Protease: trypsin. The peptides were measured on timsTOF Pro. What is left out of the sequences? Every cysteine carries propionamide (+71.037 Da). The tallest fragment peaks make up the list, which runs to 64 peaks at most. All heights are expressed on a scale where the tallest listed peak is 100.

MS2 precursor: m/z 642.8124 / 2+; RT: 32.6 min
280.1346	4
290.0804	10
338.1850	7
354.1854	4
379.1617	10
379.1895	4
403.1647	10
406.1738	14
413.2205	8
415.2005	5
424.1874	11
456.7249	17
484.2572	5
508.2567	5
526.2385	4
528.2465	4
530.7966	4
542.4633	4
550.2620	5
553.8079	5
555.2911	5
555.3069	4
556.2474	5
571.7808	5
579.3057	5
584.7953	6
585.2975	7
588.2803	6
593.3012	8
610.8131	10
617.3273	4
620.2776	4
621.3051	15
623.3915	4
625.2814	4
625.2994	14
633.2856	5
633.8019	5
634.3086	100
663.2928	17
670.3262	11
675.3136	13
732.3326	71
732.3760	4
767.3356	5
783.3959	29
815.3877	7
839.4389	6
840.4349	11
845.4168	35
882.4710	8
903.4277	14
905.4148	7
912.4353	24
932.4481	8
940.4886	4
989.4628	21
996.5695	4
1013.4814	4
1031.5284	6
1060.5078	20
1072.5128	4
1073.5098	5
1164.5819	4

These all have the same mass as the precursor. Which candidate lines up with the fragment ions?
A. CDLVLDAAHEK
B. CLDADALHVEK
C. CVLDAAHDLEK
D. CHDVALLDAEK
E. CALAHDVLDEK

A
b and y ion matches: 8 for A, 2 for B, 1 for C, 0 for D and 0 for E.

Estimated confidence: 0.99
Peak annotations:
413.2205  y3
484.2572  y4
555.2911  y5
670.3262  y6
783.3959  y7
882.4710  y8
290.0804  b2
403.1647  b3
633.8019  p-H2O²⁺
634.3086  p-NH3²⁺